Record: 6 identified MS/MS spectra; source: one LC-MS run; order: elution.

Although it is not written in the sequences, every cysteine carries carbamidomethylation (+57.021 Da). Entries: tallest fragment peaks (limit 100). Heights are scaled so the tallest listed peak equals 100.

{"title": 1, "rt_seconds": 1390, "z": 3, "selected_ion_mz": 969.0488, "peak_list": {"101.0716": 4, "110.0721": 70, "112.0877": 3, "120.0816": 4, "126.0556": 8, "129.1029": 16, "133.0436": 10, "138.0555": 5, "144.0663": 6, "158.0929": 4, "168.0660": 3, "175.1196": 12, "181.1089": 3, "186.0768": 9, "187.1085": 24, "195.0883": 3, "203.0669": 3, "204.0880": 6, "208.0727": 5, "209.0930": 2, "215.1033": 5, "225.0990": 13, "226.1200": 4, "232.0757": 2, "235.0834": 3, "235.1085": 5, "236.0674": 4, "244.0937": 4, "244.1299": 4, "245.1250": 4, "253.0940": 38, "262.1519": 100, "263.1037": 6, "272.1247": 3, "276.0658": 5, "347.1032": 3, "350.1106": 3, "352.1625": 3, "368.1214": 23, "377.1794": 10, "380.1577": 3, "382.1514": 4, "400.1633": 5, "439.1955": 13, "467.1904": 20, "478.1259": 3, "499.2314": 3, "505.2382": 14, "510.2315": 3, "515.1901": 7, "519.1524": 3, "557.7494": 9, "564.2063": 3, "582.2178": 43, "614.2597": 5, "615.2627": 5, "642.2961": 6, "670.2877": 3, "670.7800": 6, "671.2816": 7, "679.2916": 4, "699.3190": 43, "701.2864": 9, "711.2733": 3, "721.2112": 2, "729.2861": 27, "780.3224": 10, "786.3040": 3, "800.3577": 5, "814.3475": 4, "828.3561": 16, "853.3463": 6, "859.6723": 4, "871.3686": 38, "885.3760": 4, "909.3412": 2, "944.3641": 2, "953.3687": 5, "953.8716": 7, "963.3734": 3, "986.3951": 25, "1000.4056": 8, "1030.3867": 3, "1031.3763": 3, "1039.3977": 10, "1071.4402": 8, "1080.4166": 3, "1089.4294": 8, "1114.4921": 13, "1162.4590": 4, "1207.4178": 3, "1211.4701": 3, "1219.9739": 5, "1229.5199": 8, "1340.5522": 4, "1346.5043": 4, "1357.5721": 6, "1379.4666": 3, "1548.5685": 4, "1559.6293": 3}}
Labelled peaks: 101.0716 is Imm-Q, 110.0721 is Imm-H, 112.0877 is Imm-R-NH3, 120.0816 is Imm-F, 133.0436 is Imm-C(cam), 158.0929 is y1-NH3, 175.1196 is y1, 187.1085 is a2, 195.0883 is GH internal, 203.0669 is DS internal, 215.1033 is b2, 225.0990 is DH-CO internal, 232.0757 is AC internal, 235.1085 is DF-CO internal, 244.0937 is DQ internal, 244.1299 is DK internal, 245.1250 is y2-NH3, 253.0940 is DH internal, 262.1519 is y2, 263.1037 is DF internal, 272.1247 is VGD internal, 276.0658 is CD internal, 347.1032 is DAC internal, 352.1625 is VDH internal, 368.1214 is DHD internal, 377.1794 is y3, 400.1633 is HDF internal, 439.1955 is a4, 467.1904 is b4, 478.1259 is CDSD internal, 499.2314 is HDFV internal, 505.2382 is y4, 515.1901 is DHDF internal, 557.7494 is y10++, 564.2063 is b5-H2O, 582.2178 is b5, 615.2627 is y11++, 642.2961 is y5, 670.2877 is y12-H2O++, 670.7800 is y12-NH3++, 671.2816 is y12-NH3++ M+1, 679.2916 is y12++, 699.3190 is y6, 701.2864 is a6, 711.2733 is b6-H2O, 729.2861 is b6, 780.3224 is y14++, 800.3577 is a7, 814.3475 is y7, 828.3561 is b7, 871.3686 is y8, 885.3760 is b8, 909.3412 is y16-NH3++, 944.3641 is y17-H2O++, 953.3687 is y17++, 953.8716 is y17++ M+1, 963.3734 is precursor-NH3+++, 986.3951 is y9, 1000.4056 is b9, 1030.3867 is y19-H2O++, 1039.3977 is y19++, 1071.4402 is b10, 1080.4166 is y20-NH3++, 1114.4921 is y10, 1162.4590 is y21++, 1211.4701 is y22-NH3++, 1219.9739 is y22++, 1229.5199 is y11, 1340.5522 is y12-NH3, 1346.5043 is b12, 1357.5721 is y12, 1548.5685 is b14, 1559.6293 is y14
What it could be:
#1 DVDHDFVGDACDSDQDKDGDGHQDSR [confident]
Monoisotopic mass: 2904.1125 Da
Source protein: Cartilage oligomeric matrix protein (COMP, F6U3D3)
Residues: 424-449

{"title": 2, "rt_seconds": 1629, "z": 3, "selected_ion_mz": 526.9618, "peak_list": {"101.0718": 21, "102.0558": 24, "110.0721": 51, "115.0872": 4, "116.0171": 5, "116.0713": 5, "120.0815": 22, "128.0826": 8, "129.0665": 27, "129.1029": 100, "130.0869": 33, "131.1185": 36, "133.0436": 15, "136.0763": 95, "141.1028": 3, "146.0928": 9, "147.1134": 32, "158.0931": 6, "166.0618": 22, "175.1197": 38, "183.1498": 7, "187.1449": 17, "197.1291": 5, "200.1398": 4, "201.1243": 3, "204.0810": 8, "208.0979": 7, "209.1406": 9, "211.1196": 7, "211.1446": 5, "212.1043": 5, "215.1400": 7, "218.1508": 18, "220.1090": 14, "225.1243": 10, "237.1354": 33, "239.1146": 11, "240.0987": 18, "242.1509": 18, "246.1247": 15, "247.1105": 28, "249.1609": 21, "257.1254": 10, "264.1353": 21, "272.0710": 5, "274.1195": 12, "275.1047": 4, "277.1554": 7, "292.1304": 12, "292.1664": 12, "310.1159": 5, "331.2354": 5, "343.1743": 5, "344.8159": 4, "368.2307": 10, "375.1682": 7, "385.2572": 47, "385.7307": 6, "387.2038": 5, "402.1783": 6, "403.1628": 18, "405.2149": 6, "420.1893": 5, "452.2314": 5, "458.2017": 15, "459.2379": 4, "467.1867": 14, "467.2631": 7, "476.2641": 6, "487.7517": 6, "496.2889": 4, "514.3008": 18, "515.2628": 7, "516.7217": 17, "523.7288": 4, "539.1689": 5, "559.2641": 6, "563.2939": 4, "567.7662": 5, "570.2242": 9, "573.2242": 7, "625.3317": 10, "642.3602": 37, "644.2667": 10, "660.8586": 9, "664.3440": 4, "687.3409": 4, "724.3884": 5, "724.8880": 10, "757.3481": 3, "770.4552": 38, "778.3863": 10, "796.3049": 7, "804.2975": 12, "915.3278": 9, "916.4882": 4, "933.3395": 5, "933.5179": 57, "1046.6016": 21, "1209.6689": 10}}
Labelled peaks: 101.0718 is Imm-Q, 102.0558 is Imm-E, 136.0763 is Imm-Y, 158.0931 is y1-NH3, 175.1197 is y1, 225.1243 is b2-NH3, 242.1509 is b2, 368.2307 is y3-NH3, 385.2572 is y3, 385.7307 is y6++, 405.2149 is QYI internal, 420.1893 is QQY internal, 467.2631 is y7++, 496.2889 is y4-H2O, 514.3008 is y4, 515.2628 is b4-H2O, 625.3317 is y5-NH3, 642.3602 is y5, 660.8586 is y10-NH3++, 724.3884 is y11-H2O++, 724.8880 is y11-NH3++, 770.4552 is y6, 916.4882 is y7-NH3, 933.5179 is y7, 1046.6016 is y8, 1209.6689 is y9
What it could be:
#1 IQQYIYKQEPIR [confident]
Monoisotopic mass: 1577.8566 Da
Source protein: SMB domain-containing protein (F6VTD3)
Residues: 234-245

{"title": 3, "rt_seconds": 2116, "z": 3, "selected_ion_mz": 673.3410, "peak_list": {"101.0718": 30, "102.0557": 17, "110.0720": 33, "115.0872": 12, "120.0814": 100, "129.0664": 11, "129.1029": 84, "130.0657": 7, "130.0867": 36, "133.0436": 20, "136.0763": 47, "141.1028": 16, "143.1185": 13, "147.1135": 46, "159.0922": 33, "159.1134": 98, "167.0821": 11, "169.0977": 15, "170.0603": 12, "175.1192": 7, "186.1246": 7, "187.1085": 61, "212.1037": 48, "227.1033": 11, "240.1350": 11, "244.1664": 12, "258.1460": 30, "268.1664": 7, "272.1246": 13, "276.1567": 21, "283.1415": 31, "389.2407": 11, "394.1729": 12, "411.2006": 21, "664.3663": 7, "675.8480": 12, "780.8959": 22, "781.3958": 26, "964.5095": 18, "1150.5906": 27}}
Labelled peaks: 101.0718 is Imm-Q, 102.0557 is Imm-E, 120.0814 is Imm-F, 129.1029 is y1-H2O, 130.0657 is y2-NH3++, 130.0867 is y1-NH3, 147.1135 is y1, 159.0922 is Imm-W, 159.1134 is a2, 169.0977 is b2-H2O, 186.1246 is GK internal, 187.1085 is b2, 212.1037 is PN internal, 258.1460 is y2-H2O, 268.1664 is b3-H2O, 272.1246 is VGD internal, 276.1567 is y2, 283.1415 is PNA internal, 389.2407 is y3, 411.2006 is PNAQ internal, 664.3663 is y5, 780.8959 is y13++, 781.3958 is y13++ M+1, 964.5095 is y8, 1150.5906 is y9
What it could be:
#1 VSVGDPNAQWGKDFQIEK [probable]
Monoisotopic mass: 2016.9905 Da
Source protein: Complement C2 (C2, A0A3Q2IDE0)
Residues: 388-405

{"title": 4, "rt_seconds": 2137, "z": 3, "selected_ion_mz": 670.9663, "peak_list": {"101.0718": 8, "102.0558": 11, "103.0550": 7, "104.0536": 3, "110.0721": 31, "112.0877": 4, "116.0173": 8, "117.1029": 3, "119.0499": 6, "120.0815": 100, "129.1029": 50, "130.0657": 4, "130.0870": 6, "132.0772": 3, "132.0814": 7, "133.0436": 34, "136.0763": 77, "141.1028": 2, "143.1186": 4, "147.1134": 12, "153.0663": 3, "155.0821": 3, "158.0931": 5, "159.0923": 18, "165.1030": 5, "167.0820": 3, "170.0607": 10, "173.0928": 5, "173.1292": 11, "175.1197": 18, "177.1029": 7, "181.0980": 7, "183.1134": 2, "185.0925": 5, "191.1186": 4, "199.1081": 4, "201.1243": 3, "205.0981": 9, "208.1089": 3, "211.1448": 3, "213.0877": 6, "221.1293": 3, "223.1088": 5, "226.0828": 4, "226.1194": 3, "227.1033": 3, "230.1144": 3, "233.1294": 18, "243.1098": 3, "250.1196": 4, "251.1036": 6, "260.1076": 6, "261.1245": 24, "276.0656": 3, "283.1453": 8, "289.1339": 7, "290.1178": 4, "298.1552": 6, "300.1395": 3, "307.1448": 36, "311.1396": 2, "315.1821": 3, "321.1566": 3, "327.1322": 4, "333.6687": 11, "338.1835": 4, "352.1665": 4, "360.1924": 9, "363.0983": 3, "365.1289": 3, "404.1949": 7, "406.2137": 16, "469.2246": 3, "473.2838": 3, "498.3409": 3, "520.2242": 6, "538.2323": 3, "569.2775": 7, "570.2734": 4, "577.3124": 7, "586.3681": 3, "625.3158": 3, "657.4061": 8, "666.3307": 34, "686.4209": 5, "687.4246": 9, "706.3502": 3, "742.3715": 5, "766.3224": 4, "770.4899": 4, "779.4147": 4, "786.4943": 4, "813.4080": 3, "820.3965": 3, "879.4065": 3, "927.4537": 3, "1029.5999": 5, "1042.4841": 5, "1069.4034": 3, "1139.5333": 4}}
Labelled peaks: 129.1029 is y1-H2O, 130.0870 is y1-NH3, 133.0436 is Imm-C(cam), 136.0763 is Imm-Y, 147.1134 is y1, 158.0931 is b2++, 159.0923 is Imm-W, 289.1339 is y2-H2O, 290.1178 is y2-NH3, 298.1552 is b2-NH3, 307.1448 is y2, 315.1821 is b2, 333.6687 is y5++, 360.1924 is PYV internal, 363.0983 is CDS internal, 406.2137 is y3, 520.2242 is PYVC internal, 569.2775 is y4, 666.3307 is y5, 779.4147 is y6, 1069.4034 is b8
What it could be:
#1 WKDYNCDSYLPYVCK [confident]
Monoisotopic mass: 2009.8652 Da

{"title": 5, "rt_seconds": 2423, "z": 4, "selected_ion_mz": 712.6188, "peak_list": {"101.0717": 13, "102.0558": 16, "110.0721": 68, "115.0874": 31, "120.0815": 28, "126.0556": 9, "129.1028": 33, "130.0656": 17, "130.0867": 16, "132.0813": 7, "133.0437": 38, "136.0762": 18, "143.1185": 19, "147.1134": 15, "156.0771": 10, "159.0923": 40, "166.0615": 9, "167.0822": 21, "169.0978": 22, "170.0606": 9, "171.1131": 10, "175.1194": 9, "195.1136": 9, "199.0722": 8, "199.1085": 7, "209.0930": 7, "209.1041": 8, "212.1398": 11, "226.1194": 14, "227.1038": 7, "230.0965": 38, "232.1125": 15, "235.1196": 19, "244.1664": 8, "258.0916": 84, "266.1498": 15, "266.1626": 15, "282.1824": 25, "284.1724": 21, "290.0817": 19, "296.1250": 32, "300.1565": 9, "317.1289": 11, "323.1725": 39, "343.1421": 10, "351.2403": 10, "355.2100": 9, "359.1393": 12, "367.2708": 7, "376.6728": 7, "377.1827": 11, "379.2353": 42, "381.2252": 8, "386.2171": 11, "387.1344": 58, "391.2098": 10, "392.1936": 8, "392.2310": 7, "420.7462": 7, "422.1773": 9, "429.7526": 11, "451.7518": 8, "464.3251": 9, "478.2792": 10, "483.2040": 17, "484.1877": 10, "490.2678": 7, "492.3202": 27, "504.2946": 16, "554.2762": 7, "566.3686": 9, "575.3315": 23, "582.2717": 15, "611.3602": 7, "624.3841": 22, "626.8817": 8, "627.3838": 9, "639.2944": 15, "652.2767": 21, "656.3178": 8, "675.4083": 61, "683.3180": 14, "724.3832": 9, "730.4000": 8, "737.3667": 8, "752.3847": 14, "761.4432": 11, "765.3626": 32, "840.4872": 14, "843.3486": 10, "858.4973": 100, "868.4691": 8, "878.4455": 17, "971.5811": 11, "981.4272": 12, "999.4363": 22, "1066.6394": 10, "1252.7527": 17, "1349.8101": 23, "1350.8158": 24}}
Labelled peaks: 101.0717 is Imm-Q, 102.0558 is Imm-E, 110.0721 is Imm-H, 129.1028 is y1-H2O, 130.0867 is y1-NH3, 133.0437 is Imm-C(cam), 147.1134 is y1, 159.0923 is Imm-W, 266.1498 is PPA internal, 266.1626 is y2-H2O, 282.1824 is PAL internal, 284.1724 is y2, 317.1289 is CVG internal, 323.1725 is PPQ internal, 343.1421 is b3-H2O, 355.2100 is y3, 379.2353 is PPAL internal, 381.2252 is y7++, 387.1344 is PCE internal, 391.2098 is PHGV internal, 429.7526 is y8++, 483.2040 is PPQC internal, 484.1877 is PCEP internal, 492.3202 is PPALI internal, 504.2946 is PHGVL internal, 575.3315 is PHGVLA internal, 582.2717 is PPQCV internal, 624.3841 is y6, 626.8817 is y12++, 627.3838 is y12++ M+1, 639.2944 is PPQCVG internal, 652.2767 is PCEPPA internal, 675.4083 is y13++, 683.3180 is b6, 761.4432 is y7, 843.3486 is b7, 858.4973 is y8, 868.4691 is y16++, 971.5811 is y9, 981.4272 is b9-H2O, 999.4363 is b9, 1252.7527 is y12, 1349.8101 is y13, 1350.8158 is y13 M+1
What it could be:
#1 WSSPPQCVGIPCEPPALIPHGVLAHK [confident]
Monoisotopic mass: 2846.4360 Da
Source protein: Complement factor H (CFH, F7E3H8)
Residues: 934-959

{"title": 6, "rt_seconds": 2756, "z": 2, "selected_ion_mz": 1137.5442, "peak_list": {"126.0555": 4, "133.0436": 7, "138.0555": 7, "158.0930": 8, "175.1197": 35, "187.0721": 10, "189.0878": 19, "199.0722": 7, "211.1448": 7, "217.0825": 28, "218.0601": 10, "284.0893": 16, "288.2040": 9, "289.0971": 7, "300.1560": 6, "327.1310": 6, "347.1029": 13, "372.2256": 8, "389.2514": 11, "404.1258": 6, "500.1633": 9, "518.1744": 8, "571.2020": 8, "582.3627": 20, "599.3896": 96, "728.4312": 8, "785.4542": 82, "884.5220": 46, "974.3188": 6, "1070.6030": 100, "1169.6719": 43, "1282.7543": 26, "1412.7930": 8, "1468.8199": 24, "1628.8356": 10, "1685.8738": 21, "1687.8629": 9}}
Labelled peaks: 133.0436 is Imm-C(cam), 158.0930 is y1-NH3, 175.1197 is y1, 187.0721 is EG internal, 189.0878 is a2, 199.0722 is b2-H2O, 211.1448 is PL internal, 217.0825 is b2, 218.0601 is GC internal, 288.2040 is y2, 289.0971 is AGC internal, 300.1560 is GEL internal, 347.1029 is CGE internal, 372.2256 is y3-NH3, 389.2514 is y3, 404.1258 is DAGC internal, 500.1633 is b5-H2O, 518.1744 is b5, 571.2020 is b6-H2O, 582.3627 is y5-NH3, 599.3896 is y5, 728.4312 is y6, 785.4542 is y7, 884.5220 is y8, 974.3188 is b10-H2O, 1070.6030 is y9, 1169.6719 is y10, 1282.7543 is y11, 1468.8199 is y13, 1685.8738 is y15
What it could be:
#1 SEEGDAGCGELVWVGEPLTLR [confident]
Monoisotopic mass: 2273.0634 Da
Source protein: Myocilin (MYOC, F6QKR7)
Residues: 224-244

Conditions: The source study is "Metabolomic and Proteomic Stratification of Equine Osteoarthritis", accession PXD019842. Source species: Equus caballus. The sample: material: synovial fluid; extract: native (no depletion). Proteins were subjected to digestion with trypsin. What were the spectra measured on? Q Exactive.